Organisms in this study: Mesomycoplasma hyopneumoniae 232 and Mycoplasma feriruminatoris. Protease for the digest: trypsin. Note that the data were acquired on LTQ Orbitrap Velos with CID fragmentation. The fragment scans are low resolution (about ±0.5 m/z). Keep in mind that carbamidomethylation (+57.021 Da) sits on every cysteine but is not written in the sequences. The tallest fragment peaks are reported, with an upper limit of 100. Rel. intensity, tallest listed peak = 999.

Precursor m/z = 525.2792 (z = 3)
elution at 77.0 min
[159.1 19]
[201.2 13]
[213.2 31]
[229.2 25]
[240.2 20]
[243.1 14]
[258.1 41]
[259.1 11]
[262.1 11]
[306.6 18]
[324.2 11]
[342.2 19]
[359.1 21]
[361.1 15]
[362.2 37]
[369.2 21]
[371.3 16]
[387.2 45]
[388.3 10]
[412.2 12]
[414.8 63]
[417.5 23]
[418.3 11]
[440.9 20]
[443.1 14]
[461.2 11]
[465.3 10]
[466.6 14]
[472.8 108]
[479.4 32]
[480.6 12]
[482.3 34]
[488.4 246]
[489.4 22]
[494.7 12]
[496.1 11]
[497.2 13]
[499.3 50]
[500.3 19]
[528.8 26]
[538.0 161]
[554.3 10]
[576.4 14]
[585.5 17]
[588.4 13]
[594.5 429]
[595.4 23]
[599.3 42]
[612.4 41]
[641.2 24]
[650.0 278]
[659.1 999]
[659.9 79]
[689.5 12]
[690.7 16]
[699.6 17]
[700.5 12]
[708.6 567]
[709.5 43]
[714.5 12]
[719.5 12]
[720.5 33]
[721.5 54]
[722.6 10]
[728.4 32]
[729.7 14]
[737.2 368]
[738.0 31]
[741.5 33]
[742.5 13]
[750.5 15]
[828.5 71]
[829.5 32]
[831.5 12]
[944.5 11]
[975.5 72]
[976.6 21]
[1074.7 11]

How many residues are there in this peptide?
It has 15 residues.

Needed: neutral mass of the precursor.
Using (m/z − 1.00728) × 3, the mass is 1572.816 Da.

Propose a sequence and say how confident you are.
TGVELVFSELHSGAK (firm, 99%)

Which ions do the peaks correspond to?
362.2 [y4] | 499.3 [y5] | 612.4 [y6] | 741.5 [y7] | 828.5 [y8] | 414.8 [y8++] | 975.5 [y9] | 488.4 [y9++] | 538.0 [y10++] | 594.5 [y11++] | 659.1 [y12++] | 708.6 [y13++] | 737.2 [y14++] | 387.2 [b4] | 599.3 [b6] | 417.5 [b8++] | 650.0 [y12-H2O++] | 369.2 [b4-H2O] | 472.8 [b9-H2O++ or y13+++] | 388.3 [b4 isotope] | 742.5 [y7 isotope] | 829.5 [y8 isotope] | 976.6 [y9 isotope]